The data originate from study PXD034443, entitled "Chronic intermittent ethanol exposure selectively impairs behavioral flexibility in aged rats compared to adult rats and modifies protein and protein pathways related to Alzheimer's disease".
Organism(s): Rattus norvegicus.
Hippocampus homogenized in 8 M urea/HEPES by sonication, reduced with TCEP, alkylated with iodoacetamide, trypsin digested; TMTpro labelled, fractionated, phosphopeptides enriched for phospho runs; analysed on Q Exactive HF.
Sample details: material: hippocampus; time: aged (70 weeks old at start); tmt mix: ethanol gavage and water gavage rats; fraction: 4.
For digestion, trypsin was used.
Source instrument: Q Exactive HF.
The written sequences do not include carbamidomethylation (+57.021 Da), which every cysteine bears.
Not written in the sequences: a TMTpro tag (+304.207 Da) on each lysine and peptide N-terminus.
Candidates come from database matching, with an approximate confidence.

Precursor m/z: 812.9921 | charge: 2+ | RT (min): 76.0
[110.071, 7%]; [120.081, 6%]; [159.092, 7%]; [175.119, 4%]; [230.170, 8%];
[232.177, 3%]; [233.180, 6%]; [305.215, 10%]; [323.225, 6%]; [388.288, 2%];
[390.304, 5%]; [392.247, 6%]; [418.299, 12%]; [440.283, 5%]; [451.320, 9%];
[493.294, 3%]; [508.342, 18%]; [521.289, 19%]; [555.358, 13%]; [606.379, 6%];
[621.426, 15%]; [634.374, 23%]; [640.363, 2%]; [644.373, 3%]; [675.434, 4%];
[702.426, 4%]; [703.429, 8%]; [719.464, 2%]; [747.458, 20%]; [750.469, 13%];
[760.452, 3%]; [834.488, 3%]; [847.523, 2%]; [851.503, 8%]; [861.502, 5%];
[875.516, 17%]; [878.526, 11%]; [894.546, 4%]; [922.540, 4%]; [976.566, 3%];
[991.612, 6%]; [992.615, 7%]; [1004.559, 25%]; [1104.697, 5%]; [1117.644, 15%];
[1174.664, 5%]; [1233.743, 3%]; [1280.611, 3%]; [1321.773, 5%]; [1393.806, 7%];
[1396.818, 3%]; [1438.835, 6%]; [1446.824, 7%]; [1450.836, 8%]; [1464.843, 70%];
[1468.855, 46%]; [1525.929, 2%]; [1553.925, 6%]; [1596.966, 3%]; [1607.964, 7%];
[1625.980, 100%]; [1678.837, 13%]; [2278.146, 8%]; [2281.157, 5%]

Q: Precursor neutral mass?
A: It is 1623.970 Da, since (m/z − 1.00728) × 2 gives that value.

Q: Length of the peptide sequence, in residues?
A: Its length is 9 residues.

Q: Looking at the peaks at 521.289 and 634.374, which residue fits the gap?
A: It works out to 113.085, which fits leucine or isoleucine (L/I) (residue mass 113.084).

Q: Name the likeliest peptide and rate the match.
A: SEILQELGK
Chance of being right: 99%
Also possible: none in contention

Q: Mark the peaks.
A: 305.215 -> intact tag, 392.247 -> b1, 451.320 -> y1, 493.294 -> a2, 508.342 -> y2, 521.289 -> b2, 606.379 -> a3, 621.426 -> y3, 634.374 -> b3, 719.464 -> a4, 747.458 -> b4, 750.469 -> y4, 847.523 -> a5, 861.502 -> y5-NH3, 875.516 -> b5, 878.526 -> y5, 976.566 -> a6, 991.612 -> y6, 992.615 -> y6 M+1, 1004.559 -> b6, 1104.697 -> y7, 1117.644 -> b7, 1174.664 -> b8, 1233.743 -> y8